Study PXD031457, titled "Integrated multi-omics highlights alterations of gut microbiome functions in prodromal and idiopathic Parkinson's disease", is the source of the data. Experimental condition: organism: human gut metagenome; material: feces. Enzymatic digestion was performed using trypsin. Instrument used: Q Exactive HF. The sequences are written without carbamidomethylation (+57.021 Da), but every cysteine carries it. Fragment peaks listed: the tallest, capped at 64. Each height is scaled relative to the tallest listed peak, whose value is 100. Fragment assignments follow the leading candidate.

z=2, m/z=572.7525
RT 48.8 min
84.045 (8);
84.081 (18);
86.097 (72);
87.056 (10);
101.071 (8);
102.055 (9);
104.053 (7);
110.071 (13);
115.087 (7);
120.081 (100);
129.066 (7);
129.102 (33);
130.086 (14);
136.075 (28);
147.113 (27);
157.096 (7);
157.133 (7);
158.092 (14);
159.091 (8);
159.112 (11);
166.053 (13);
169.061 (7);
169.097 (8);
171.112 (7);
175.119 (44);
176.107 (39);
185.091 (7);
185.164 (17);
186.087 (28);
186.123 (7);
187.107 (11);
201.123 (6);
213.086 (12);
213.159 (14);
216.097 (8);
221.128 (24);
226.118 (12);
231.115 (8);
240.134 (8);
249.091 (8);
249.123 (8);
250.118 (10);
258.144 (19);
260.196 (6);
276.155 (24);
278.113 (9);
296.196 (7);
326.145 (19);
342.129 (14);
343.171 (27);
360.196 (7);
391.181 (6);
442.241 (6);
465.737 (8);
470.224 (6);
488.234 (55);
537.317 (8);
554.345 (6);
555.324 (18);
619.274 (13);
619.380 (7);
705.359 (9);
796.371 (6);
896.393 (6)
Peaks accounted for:
m/z 147.113: y1
m/z 276.155: y2
m/z 391.181: y3
m/z 488.234: y4
m/z 619.274: y5
m/z 249.123: b2
m/z 129.102: y1-H2O
m/z 130.086: y1-NH3
m/z 258.144: y2-H2O
m/z 470.224: y4-H2O
m/z 231.115: b2-H2O
m/z 221.128: a2
m/z 342.129: internal-PDE
m/z 84.045: imm E-H2O
m/z 84.081: imm K-NH3
m/z 87.056: imm N
m/z 102.055: imm E
m/z 104.053: imm M
m/z 120.081: imm F
m/z 136.075: imm Y
Interpretation: FTNYMPDEK [99%]
PTMs: none
Chemical formula: C51H73N11O17S
Mass error: -0.2 ppm
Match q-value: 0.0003
Measured neutral mass: 1143.490 Da
Residues whose order the peaks leave open: F1-T2, N3-Y4